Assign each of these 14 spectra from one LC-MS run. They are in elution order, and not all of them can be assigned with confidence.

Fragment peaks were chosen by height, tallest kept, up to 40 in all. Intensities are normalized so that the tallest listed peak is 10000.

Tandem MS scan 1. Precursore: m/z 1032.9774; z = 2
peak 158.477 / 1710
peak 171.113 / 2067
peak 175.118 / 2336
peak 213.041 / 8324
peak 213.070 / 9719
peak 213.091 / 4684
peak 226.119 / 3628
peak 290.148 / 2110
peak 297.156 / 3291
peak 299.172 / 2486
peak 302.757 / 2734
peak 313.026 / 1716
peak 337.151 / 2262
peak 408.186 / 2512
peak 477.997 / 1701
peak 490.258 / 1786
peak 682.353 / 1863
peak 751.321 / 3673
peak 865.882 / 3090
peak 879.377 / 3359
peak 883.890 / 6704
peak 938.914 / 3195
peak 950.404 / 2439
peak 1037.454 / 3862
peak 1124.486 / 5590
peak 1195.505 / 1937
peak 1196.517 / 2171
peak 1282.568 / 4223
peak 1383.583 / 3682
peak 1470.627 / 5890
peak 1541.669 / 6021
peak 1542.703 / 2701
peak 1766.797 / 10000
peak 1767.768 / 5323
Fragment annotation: b2 at 171.113 | y1 at 175.118 | QP internal at 226.119 | y2 at 290.148 | PQA internal at 297.156 | b3 at 299.172 | b7 at 682.353 | y7 at 751.321 | y9 at 879.377 | y19 2+ at 883.890 | y20-H2O 2+ at 938.914 | y10 at 950.404 | y11 at 1037.454 | y12 at 1124.486 | y13 at 1195.505 | y13 iso1 at 1196.517 | y14 at 1282.568 | y15 at 1383.583 | y16 at 1470.627 | y17 at 1541.669 | y19 at 1766.797
Shortlist:
* AVQPQASTSASSAGASTSADDR: very strong
PTMs: none; Molecular formula: C80H133N27O37; Precursor error: +2.3 ppm

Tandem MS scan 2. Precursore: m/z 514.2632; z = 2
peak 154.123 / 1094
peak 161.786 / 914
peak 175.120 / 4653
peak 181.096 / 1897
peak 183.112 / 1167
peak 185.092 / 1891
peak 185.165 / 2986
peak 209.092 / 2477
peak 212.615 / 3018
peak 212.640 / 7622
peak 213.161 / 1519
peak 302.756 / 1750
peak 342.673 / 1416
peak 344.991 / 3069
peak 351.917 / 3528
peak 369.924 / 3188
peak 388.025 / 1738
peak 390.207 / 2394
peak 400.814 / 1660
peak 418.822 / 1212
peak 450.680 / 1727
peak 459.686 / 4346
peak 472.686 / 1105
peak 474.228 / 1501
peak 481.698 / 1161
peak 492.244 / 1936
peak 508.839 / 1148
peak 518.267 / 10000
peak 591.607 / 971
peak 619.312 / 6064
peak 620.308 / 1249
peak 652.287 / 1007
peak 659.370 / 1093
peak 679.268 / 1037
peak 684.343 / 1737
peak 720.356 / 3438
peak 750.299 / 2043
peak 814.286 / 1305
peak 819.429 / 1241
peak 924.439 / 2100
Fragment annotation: y1 at 175.120 | a2 at 181.096 | b2 at 209.092 | y4 at 390.207 | b5-H2O at 492.244 | y6 at 518.267 | y7 at 619.312 | b7-H2O at 620.308 | y8 at 720.356 | y9 at 819.429
Shortlist:
* [Gln->pyro-Glu]-QPVTTGAGASR: very strong
PTMs: cyclisation to pyroglutamate on the N-terminus; Molecular formula: C42H70N14O16; Precursor error: +2.4 ppm

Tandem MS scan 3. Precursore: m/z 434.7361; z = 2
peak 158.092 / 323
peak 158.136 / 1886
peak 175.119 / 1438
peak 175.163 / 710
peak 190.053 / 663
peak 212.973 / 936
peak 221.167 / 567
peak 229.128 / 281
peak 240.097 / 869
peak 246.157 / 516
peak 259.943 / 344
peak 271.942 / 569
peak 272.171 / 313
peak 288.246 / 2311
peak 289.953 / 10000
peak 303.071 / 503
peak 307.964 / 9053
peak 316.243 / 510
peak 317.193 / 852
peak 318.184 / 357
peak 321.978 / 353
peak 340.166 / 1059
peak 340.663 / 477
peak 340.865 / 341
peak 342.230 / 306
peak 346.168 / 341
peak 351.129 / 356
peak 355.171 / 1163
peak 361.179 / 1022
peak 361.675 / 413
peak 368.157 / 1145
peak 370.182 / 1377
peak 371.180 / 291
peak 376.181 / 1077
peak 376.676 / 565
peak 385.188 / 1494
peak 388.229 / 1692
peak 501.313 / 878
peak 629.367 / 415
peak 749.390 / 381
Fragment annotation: y1-NH3 at 158.092 | y1 at 175.119 | y2-NH3 at 229.128 | b2 at 240.097 | y2 at 246.157 | y3 at 317.193 | a3 at 340.166 | b3-NH3 at 351.129 | b3 at 368.157 | y4 at 388.229 | y5 at 501.313 | y6 at 629.367
Shortlist:
* [Gln->pyro-Glu]-QQQLAAAR: very strong
PTMs: cyclisation to pyroglutamate on the N-terminus; Molecular formula: C36H61N13O12; Precursor error: +1.6 ppm

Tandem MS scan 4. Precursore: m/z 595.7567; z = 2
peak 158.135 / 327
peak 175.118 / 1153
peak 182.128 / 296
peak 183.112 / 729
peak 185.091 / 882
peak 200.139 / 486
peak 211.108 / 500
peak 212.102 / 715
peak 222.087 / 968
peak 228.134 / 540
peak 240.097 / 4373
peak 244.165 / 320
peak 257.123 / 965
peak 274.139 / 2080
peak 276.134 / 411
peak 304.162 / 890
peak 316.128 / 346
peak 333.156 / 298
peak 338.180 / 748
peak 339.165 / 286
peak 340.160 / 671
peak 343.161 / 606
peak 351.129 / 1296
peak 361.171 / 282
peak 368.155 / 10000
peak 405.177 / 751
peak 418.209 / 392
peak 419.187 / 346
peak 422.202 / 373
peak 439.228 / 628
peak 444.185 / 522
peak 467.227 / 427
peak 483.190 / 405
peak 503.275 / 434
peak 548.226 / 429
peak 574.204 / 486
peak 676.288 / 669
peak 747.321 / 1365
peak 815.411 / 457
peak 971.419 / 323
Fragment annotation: y1 at 175.118 | y2 at 304.162 | b3 at 316.128 | y3 at 419.187 | b4 at 444.185 | y4 at 548.226 | y5 at 676.288 | y6 at 747.321
Shortlist:
* [Gln->pyro-Glu]-QGFQAQEDER: strong
PTMs: cyclisation to pyroglutamate on the N-terminus; Molecular formula: C49H71N15O20; Precursor error: -1.0 ppm

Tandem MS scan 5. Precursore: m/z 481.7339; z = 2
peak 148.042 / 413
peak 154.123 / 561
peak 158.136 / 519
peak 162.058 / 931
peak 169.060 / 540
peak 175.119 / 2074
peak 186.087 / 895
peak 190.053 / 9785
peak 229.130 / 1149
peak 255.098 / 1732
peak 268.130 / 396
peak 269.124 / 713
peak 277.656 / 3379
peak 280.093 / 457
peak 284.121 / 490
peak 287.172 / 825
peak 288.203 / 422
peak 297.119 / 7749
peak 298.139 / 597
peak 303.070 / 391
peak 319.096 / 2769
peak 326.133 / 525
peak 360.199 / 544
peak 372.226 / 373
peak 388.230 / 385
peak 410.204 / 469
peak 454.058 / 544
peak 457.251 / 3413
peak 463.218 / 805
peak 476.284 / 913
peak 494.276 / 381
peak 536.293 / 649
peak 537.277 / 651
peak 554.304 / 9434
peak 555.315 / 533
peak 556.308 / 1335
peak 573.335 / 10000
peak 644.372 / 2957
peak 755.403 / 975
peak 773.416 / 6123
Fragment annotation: a1 at 162.058 | y1 at 175.119 | b1 at 190.053 | b2-CH4SO at 255.098 | y5 2+ at 287.172 | y2 at 288.203 | EAP internal at 298.139 | b2 at 319.096 | b3-CH4SO at 326.133 | y3-NH3 at 372.226 | y4 at 476.284 | y5-NH3 at 556.308 | y5 at 573.335 | y6 at 644.372 | y7-H2O at 755.403 | y7 at 773.416
Shortlist:
* [Acetyl]-M[Oxidation]EAPSTLR: very strong
PTMs: acetylation on the N-terminus and oxidation on M1; Molecular formula: C39H67N11O15S; Precursor error: -0.7 ppm

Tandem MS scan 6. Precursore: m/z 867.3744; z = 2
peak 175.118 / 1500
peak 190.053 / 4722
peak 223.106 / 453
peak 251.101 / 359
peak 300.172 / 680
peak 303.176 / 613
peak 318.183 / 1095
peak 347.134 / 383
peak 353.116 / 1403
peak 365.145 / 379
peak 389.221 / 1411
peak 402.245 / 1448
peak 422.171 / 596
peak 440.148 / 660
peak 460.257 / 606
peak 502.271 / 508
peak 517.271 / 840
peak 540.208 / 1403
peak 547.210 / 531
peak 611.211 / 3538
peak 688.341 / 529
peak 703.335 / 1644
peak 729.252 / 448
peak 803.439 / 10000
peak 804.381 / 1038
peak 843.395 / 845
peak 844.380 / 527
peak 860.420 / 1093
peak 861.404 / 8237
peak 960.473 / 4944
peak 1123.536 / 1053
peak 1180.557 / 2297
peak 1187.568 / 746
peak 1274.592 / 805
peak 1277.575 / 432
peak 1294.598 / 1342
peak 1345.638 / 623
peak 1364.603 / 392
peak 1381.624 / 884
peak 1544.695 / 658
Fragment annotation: y1 at 175.118 | b1 at 190.053 | YS-CO internal at 223.106 | YS internal at 251.101 | y2 at 303.176 | YSN-H2O internal at 347.134 | b2 at 353.116 | YSN internal at 365.145 | y3 at 402.245 | b3 at 440.148 | y4 at 517.271 | b5-CH4SO at 547.210 | b5 at 611.211 | y6 at 703.335 | y7 at 804.381 | y8-H2O at 843.395 | y8-NH3 at 844.380 | y8 at 861.404 | y9 at 960.473 | y10 at 1123.536 | y11 at 1180.557 | y12-NH3 at 1277.575 | y12 at 1294.598 | y13-NH3 at 1364.603 | y13 at 1381.624 | y14 at 1544.695
Shortlist:
* [Acetyl]-M[Oxidation]YSNGYVGTGEDVQR: very strong
PTMs: acetylation on the N-terminus and oxidation on M1; Molecular formula: C72H108N20O28S; Precursor error: -1.2 ppm

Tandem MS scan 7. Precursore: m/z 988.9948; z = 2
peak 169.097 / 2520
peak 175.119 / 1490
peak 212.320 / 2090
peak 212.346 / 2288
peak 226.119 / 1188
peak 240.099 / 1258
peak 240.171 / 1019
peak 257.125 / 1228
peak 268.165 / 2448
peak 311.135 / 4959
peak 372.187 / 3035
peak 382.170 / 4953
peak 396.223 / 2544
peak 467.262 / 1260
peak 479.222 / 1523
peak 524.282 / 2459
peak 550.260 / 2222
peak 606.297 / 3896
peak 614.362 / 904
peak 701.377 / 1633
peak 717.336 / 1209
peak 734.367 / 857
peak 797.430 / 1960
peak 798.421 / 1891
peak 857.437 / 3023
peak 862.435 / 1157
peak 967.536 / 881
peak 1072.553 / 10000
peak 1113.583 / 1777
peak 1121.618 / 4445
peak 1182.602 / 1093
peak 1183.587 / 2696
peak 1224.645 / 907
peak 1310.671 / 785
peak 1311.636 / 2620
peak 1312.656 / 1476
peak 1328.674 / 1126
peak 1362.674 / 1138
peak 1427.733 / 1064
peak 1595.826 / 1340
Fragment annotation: AP internal at 169.097 | QP internal at 226.119 | b2 at 240.099 | y2-H2O at 257.125 | PAV internal at 268.165 | b3 at 311.135 | y3 at 372.187 | b4 at 382.170 | PAVQ internal at 396.223 | QQPL internal at 467.262 | b5 at 479.222 | PAVQQ internal at 524.282 | b6 at 550.260 | y5 at 606.297 | y6-NH3 at 717.336 | y14 2+ at 798.421 | y9 at 1072.553 | y10-NH3 at 1183.587 | y11-NH3 at 1311.636 | y11 at 1328.674 | y12 at 1427.733 | y14 at 1595.826
Shortlist:
* [Gln->pyro-Glu]-QQAAPAVQQPLQQPHPQQ: very strong
PTMs: cyclisation to pyroglutamate on the N-terminus; Molecular formula: C86H133N27O27; Precursor error: -5.8 ppm

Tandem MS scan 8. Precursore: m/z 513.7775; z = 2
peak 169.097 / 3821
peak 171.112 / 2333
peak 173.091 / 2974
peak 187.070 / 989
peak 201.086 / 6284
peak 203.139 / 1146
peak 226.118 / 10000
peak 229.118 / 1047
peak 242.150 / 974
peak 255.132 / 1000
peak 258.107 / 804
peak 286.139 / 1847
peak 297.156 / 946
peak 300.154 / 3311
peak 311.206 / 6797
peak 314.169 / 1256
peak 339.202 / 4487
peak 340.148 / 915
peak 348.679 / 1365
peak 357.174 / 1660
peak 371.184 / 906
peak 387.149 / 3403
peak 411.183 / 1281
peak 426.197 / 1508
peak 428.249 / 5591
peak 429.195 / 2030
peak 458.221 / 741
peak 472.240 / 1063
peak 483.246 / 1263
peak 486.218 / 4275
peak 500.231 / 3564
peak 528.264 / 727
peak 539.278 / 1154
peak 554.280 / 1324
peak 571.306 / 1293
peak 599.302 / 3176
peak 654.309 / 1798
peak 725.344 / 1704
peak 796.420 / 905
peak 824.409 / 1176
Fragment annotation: a2 at 173.091 | b2 at 201.086 | y2 at 203.139 | PAG internal at 226.118 | y3-H2O at 242.150 | DAV internal at 286.139 | IDA internal at 300.154 | b3 at 314.169 | AVPA internal at 339.202 | b4-H2O at 411.183 | y5 at 428.249 | b4 at 429.195 | a5 at 472.240 | b5 at 500.231 | a6 at 571.306 | b6 at 599.302 | a9 at 796.420 | b9 at 824.409
Shortlist:
* AEIDAVPAGIA: very strong
PTMs: none; Molecular formula: C45H75N11O16; Precursor error: +1.1 ppm

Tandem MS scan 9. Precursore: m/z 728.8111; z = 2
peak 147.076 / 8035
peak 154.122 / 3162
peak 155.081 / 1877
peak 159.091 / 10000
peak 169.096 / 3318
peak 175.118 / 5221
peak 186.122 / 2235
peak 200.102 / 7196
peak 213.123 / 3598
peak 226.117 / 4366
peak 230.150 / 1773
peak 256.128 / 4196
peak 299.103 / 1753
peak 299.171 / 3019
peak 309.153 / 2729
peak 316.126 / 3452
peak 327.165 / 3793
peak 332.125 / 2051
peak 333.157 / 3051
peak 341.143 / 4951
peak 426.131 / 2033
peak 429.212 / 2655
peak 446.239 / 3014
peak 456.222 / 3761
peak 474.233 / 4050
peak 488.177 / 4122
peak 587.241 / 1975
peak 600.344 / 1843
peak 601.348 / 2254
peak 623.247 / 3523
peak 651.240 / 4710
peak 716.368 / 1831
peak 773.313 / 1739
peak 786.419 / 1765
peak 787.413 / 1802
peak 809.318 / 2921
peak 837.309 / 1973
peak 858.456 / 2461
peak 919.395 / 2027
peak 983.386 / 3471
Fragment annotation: y1 at 147.076 | immonium W at 159.091 | GPA internal at 226.117 | b3 at 256.128 | a4 at 299.171 | b4-H2O at 309.153 | y2-NH3 at 316.126 | b4 at 327.165 | y2 at 333.157 | PQD internal at 341.143 | DM[Oxidation]Y internal at 426.131 | a5 at 446.239 | b5-H2O at 456.222 | b5 at 474.233 | PQDM[Oxidation] internal at 488.177 | PQDM[Oxidation]Y internal at 651.240 | y7-CH4SO at 919.395 | y7 at 983.386
Shortlist:
* TGPAFPQDM[Oxidation]YWQ: strong
PTMs: oxidation on M9; Molecular formula: C67H89N15O20S; Precursor error: -3.6 ppm

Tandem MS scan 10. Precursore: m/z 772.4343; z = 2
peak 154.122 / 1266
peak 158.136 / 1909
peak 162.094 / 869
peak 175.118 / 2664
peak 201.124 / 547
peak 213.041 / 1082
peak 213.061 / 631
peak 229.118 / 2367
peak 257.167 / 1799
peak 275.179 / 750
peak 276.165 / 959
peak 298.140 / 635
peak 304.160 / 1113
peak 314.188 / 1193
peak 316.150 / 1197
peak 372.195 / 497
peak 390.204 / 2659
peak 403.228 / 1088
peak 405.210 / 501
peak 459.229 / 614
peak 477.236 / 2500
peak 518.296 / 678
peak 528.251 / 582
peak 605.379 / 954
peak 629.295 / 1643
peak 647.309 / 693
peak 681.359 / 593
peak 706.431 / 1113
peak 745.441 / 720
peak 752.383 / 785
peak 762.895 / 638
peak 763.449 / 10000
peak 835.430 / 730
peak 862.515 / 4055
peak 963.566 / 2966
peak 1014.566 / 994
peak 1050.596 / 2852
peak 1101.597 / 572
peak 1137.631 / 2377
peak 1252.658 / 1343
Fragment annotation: -
Shortlist: no confident match

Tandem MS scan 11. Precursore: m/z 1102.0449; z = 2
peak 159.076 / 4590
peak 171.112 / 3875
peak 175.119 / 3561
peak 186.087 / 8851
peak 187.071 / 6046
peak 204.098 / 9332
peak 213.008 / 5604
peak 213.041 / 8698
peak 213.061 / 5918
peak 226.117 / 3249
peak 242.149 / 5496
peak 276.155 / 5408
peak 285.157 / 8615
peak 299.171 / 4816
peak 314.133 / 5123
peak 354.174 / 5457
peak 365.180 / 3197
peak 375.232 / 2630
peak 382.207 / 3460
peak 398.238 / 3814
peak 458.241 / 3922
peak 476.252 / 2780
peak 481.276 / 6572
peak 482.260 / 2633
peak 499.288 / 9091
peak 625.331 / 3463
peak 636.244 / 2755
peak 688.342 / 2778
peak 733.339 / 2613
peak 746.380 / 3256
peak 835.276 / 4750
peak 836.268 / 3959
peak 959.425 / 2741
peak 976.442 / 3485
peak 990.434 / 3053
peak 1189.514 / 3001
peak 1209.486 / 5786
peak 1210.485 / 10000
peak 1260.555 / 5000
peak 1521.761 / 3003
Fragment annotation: b2 at 171.112 | y2-H2O at 186.087 | y2-NH3 at 187.071 | y2 at 204.098 | AGL internal at 242.149 | b3 at 285.157 | y3-H2O at 299.171 | PQQ internal at 354.174 | b4 at 398.238 | b5-H2O at 481.276 | b5-NH3 at 482.260 | b5 at 499.288 | PQQTVA internal at 625.331
Shortlist:
* VANLTPQQTVAM[Oxidation]AM[Oxidation]AQAAGLQG: weak

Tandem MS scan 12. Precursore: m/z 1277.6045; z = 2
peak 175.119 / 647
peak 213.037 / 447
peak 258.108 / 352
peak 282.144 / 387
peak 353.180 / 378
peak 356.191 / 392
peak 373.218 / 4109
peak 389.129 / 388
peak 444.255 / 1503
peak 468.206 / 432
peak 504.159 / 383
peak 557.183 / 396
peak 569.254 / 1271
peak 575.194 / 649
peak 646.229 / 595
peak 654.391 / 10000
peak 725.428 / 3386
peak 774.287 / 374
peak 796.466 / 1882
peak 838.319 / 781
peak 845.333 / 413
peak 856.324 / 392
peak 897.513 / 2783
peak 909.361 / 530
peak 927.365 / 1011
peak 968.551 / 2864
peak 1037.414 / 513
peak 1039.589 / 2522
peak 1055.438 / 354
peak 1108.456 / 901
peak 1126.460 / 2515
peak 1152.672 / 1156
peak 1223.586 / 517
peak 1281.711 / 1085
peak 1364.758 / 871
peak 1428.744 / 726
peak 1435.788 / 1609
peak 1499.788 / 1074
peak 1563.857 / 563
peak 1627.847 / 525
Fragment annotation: y1 at 175.119 | AAD internal at 258.108 | b3 at 282.144 | b4 at 353.180 | y3-NH3 at 356.191 | y3 at 373.218 | DTGD internal at 389.129 | y4 at 444.255 | b5 at 468.206 | b6 at 569.254 | y6 at 654.391 | y7 at 725.428 | y8 at 796.466 | b9-H2O at 838.319 | b9 at 856.324 | y9 at 897.513 | b10-H2O at 909.361 | b10 at 927.365 | y10 at 968.551 | b11-H2O at 1037.414 | y11 at 1039.589 | b12-H2O at 1108.456 | b12 at 1126.460 | y12 at 1152.672 | y13 at 1281.711 | y14-CH4SO at 1364.758 | y14 at 1428.744 | y15-CH4SO at 1435.788 | y15 at 1499.788 | y16 at 1627.847
Shortlist:
* [Gln->pyro-Glu]-QVAADTGDDAQAM[Oxidation]ELAATAAPLAPTR: very strong
PTMs: cyclisation to pyroglutamate on the N-terminus and oxidation on M13; Molecular formula: C106H172N30O41S; Precursor error: -2.8 ppm

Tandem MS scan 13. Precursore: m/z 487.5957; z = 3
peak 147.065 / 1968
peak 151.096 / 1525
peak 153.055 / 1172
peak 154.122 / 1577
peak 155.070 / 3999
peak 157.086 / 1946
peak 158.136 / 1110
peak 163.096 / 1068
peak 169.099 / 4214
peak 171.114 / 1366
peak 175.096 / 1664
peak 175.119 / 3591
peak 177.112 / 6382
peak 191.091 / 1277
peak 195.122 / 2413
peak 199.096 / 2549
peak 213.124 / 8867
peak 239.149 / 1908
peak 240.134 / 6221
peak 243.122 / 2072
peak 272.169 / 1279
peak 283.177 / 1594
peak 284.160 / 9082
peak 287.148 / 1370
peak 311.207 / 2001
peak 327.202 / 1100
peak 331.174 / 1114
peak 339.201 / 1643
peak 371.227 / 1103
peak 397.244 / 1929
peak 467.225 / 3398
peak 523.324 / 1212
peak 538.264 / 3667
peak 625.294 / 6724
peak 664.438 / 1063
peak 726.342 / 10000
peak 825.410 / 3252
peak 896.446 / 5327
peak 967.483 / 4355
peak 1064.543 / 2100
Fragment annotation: PA internal at 169.099 | VA internal at 171.114 | y1 at 175.119 | b2 at 213.124 | PAA internal at 240.134 | b3 at 284.160 | PAAV internal at 339.201 | b4 at 397.244 | y3 at 467.225 | y4 at 538.264 | y5 at 625.294 | y6 at 726.342 | y7 at 825.410 | y8 at 896.446 | y9 at 967.483 | y10 at 1064.543
Shortlist:
* [Acetyl]-AVALPAAVTSAYER: very strong
PTMs: acetylation on the N-terminus; Molecular formula: C65H105N17O21; Precursor error: -1.2 ppm

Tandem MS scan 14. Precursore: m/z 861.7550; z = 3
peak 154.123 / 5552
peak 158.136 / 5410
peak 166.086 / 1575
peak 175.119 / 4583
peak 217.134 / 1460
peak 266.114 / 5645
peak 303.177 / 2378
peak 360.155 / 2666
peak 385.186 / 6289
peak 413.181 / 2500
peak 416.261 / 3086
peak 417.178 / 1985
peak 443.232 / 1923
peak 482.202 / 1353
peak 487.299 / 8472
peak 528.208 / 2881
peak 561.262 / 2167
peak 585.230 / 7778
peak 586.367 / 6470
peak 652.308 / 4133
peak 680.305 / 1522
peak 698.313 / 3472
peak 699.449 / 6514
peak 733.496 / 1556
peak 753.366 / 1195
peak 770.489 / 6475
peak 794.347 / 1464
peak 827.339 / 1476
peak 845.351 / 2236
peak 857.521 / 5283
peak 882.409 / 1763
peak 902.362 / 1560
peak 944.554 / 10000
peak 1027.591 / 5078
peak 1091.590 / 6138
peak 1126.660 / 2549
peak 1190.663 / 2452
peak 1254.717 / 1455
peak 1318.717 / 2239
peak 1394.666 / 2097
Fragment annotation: y1 at 175.119 | b3-NH3 at 266.114 | y2 at 303.177 | PFD internal at 360.155 | b4-NH3 at 413.181 | y3 at 416.261 | GPFD internal at 417.178 | y4 at 487.299 | b5-NH3 at 528.208 | b6-NH3 at 585.230 | y5 at 586.367 | b7-NH3 at 698.313 | y6 at 699.449 | y7 at 770.489 | y8 at 857.521 | y9 at 944.554 | y10-CH4SO at 1027.591 | y10 at 1091.590 | y11-CH4SO at 1126.660 | y11 at 1190.663 | y13-CH4SO at 1254.717 | y13 at 1318.717
Shortlist:
* QGPFDGLMGFSQGAVM[Oxidation]SSALVALQR: very strong
PTMs: oxidation on M16; Molecular formula: C112H179N31O35S2; Precursor error: -7.3 ppm

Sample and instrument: Species of origin: Chlamydomonas reinhardtii. The study maps in vivo protease substrates of the two metacaspases (type I and type II) of the green alga Chlamydomonas reinhardtii under standard conditions and salt stress. Wild type and each metacaspase mutant were differentially labelled at protein N-termini, mixed 1:1, and N-terminal peptides enriched, giving four mixed samples (two mutants by two conditions). The sample: material: cells; extract: N-terminal peptides enriched by strong cation exchange; mix: wild type (light label) and metacaspase mutant (heavy label). Proteolysis was carried out with trypsin. Mass spectrometer Q Exactive HF, fragmentation HCD.